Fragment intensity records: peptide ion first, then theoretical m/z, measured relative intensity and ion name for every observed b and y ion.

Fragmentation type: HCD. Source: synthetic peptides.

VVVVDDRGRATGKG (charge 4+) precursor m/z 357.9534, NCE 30
199.144   22 "b2";
204.134   2 "y2";
268.160   4 "y8^3+";
298.213   1 "b3";
306.502   15 "y9^3+";
344.844   2 "y10^3+";
377.867   10 "y11^3+";
392.222   3 "b7^2+";
401.736   21 "y8^2+";
410.890   53 "y12^3+";
433.241   2 "y5";
443.913   6 "y13^3+";
459.249   58 "y9^2+";
516.763   35 "y10^2+";
566.297   100 "y11^2+";
615.831   49 "y12^2+";
646.363   2 "y7"

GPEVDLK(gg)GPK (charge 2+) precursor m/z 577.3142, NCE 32
147.113   2 "y1";
155.081   49 "b2";
244.166   8 "y2";
284.124   65 "b3";
301.187   39 "y3";
383.193   8 "b4";
498.219   5 "b5";
543.325   24 "y4";
548.803   31 "y9^2+";
611.304   2 "b6";
656.409   31 "y5";
771.436   100 "y6";
853.441   7 "b7";
870.504   80 "y7";
910.463   2 "b8";
999.547   58 "y8"

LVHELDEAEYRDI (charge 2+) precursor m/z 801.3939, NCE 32
350.219   37 "b3";
479.261   22 "b4";
566.293   20 "y4";
592.345   4 "b5";
695.318   100 "y11^2+";
707.372   3 "b6";
735.847   4 "b12^2+";
744.852   10 "y12^2+";
766.373   11 "y6";
895.416   21 "y7";
907.452   3 "b8";
1010.443   35 "y8";
1123.527   52 "y9";
1252.569   48 "y10";
1389.628   12 "y11"

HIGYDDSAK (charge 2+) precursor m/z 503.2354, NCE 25
147.113   13 "y1";
218.150   4 "y2";
251.150   49 "b2";
305.182   20 "y3";
308.172   2 "b3";
420.209   16 "y4";
434.706   2 "y8^2+";
471.235   2 "b4";
586.262   11 "b5";
698.299   6 "y6";
701.289   22 "b6";
755.321   100 "y7";
788.321   7 "b7";
859.358   19 "b8";
868.405   58 "y8"

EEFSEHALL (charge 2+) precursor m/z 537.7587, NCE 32
132.102   100 "y1";
245.186   16 "y2";
259.092   52 "b2";
335.182   3 "y6^2+";
380.151   4 "b6^2+";
408.716   8 "y7^2+";
415.669   4 "b7^2+";
453.282   35 "y4";
582.325   13 "y5";
669.357   68 "y6";
759.294   11 "b6";
816.425   53 "y7";
830.332   18 "b7";
943.416   15 "b8";
945.468   5 "y8"

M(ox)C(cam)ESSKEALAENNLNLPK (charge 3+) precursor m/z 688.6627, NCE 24
147.113   7 "y1";
244.166   100 "y2";
308.073   28 "b2";
357.250   17 "y3";
406.735   4 "y7^2+";
434.662   5 "b7^2+";
437.116   16 "b3";
470.181   39 "b8^2+";
471.293   17 "y4";
506.775   17 "y9^2+";
524.148   5 "b4";
526.723   36 "b9^2+";
562.242   36 "b10^2+";
563.317   6 "y10^2+";
584.377   17 "y5";
598.835   2 "y11^2+";
611.180   5 "b5";
626.763   23 "b11^2+";
683.784   8 "b12^2+";
698.420   20 "y6";
727.404   3 "y13^2+";
739.275   3 "b6";
740.806   15 "b13^2+";
770.920   5 "y14^2+";
797.348   9 "b14^2+";
812.462   50 "y7";
814.436   26 "y15^2+";
854.369   14 "b15^2+";
868.318   5 "b7";
878.957   36 "y16^2+";
910.911   37 "b16^2+";
939.355   31 "b8";
941.505   56 "y8";
958.973   15 "y17^2+";
1012.542   53 "y9";
1052.439   20 "b9";
1123.476   9 "b10";
1125.626   8 "y10";
1196.663   3 "y11";
1252.518   4 "b11";
1325.706   2 "y12"

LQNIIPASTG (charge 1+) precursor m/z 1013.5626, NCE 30
177.087   2 "y2";
242.150   12 "b2";
264.119   10 "y3";
335.156   2 "y4";
356.193   44 "b3";
432.209   100 "y5";
469.277   67 "b4";
545.293   15 "y6";
582.361   17 "b5";
750.451   2 "b7"

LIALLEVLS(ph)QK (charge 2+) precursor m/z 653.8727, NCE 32
147.113   37 "y1";
227.175   79 "b2";
298.213   100 "b3";
411.297   12 "b4";
442.170   19 "y3";
555.254   14 "y4";
783.365   12 "y6";
896.449   35 "y7";
1009.533   24 "y8";
1080.570   45 "y9"

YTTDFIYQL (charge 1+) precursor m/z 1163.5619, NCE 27
260.160   19 "y2";
265.118   7 "b2";
423.224   26 "y3";
481.193   39 "b4";
536.308   6 "y4";
628.261   75 "b5";
683.376   6 "y5";
741.345   100 "b6";
904.409   41 "b7";
1032.467   27 "b8"

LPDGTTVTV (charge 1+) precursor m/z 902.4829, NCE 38
211.144   82 "b2";
219.134   100 "y2";
318.202   5 "y3";
326.171   82 "b3";
383.193   100 "b4";
484.240   55 "b5";
585.288   45 "b6";
684.356   9 "b7";
789.399   14 "y8"

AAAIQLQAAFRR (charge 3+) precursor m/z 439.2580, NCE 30
143.081   24 "b2";
175.119   7 "y1";
214.119   12 "b3";
310.685   2 "y5^2+";
374.714   6 "y6^2+";
431.256   22 "y7^2+";
495.286   66 "y8^2+";
549.326   1 "y4";
551.828   40 "y9^2+";
587.346   100 "y10^2+";
620.363   2 "y5";
622.865   26 "y11^2+";
748.421   2 "y6";
861.505   2 "y7"